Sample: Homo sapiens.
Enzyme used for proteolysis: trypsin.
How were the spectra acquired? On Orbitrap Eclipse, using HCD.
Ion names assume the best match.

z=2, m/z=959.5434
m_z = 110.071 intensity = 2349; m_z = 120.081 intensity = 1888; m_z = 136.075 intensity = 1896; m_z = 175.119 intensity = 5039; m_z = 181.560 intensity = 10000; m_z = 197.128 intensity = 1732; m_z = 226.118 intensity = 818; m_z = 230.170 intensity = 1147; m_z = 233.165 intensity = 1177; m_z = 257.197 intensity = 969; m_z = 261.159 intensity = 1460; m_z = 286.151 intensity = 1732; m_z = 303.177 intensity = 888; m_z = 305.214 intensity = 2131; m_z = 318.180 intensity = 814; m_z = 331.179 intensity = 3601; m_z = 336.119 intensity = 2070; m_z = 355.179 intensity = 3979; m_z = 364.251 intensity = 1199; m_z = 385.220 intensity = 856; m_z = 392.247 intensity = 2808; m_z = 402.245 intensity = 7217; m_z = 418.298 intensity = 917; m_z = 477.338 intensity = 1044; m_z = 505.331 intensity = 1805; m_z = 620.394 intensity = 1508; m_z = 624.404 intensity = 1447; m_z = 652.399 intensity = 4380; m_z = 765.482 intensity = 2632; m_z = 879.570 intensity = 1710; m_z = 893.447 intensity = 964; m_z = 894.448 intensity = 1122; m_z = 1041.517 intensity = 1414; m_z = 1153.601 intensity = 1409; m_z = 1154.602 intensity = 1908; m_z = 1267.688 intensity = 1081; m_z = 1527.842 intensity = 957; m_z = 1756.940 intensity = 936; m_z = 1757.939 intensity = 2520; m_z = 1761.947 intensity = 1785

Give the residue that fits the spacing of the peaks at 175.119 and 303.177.
Observed 128.058, residue mass 128.059, matched to glutamine (Q).

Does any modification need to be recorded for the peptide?
Yes - a TMTpro tag on the N-terminus.

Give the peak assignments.
120.081: Imm-F, 136.075: Imm-Y, 175.119: y_1, 233.165: internal LF-CO, 261.159: internal LF, 286.151: y_2-NH3, 303.177: y_2, 305.214: whole tag, 318.180: internal LFG, 336.119: internal YGD, 364.251: a_1, 385.220: y_3-NH3, 392.247: b_1, 402.245: y_3, 477.338: a_2, 505.331: b_2, 624.404: a_3, 652.399: b_3, 765.482: b_4, 893.447: y_8, 1153.601: y_10, 1154.602: y_10 M+1

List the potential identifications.
#1 (tmtpro)-SLFILFGVYGDVQR [0.99]

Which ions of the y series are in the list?
y1, y2, y3, y8 and y10.

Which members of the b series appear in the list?
b1, b2, b3 and b4.

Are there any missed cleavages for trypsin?
No site was missed.